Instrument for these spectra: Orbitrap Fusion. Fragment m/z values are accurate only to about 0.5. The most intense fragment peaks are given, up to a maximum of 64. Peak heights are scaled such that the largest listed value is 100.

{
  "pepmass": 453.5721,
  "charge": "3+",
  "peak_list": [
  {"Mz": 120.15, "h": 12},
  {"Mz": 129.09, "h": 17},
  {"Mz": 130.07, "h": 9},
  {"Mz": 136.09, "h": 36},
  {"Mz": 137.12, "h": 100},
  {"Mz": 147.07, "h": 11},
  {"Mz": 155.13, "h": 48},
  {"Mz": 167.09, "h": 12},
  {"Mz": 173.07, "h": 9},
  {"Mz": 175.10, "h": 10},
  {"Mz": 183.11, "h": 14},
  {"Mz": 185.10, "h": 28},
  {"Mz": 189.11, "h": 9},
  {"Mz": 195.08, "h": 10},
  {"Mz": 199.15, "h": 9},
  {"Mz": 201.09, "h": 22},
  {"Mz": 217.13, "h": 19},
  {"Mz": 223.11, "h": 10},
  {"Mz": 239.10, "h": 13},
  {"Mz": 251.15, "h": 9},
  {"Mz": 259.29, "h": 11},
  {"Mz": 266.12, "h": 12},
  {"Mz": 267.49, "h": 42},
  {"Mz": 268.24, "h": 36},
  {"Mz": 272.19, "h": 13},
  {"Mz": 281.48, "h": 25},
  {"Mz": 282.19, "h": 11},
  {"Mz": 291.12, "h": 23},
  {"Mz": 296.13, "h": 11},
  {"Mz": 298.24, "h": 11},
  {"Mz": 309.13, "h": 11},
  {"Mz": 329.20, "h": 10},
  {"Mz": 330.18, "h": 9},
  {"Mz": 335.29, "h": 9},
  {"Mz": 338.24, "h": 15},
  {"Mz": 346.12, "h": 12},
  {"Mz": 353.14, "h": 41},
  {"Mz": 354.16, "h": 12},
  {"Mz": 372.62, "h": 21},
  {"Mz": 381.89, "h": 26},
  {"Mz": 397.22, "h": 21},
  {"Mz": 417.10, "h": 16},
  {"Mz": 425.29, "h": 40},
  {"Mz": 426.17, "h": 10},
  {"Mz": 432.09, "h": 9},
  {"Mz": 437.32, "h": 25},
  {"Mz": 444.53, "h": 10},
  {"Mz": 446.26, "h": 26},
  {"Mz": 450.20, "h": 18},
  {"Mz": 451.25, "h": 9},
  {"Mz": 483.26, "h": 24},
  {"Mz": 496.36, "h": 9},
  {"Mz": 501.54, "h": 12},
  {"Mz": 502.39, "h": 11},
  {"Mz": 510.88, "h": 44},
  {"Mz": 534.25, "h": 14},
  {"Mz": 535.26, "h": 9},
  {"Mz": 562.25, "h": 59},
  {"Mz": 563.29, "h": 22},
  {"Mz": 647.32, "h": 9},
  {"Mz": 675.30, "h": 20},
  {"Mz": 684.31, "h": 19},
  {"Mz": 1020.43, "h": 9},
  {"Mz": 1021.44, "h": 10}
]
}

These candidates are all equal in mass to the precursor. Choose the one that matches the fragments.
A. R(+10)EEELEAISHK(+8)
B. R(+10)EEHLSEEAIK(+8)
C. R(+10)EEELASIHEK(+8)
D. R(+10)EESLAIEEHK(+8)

B
Matched fragment ions of the b and y series: 7 for A, 13 for B, 5 for C and 5 for D.

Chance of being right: 99%
Fragment assignments:
y1-H2O	137.12
y1	155.13
y2-NH3	251.15
y2	268.24
b2	296.13
b5-H2O 2+	329.20
b5 2+	338.24
b6 2+	381.89
a3	397.22
b3	425.29
b3 iso1	426.17
b7-H2O 2+	437.32
b7 2+	446.26
b8 2+	510.88
a4	534.25
b4	562.25
b4 iso1	563.29
b5	675.30
y6	684.31
b8	1020.43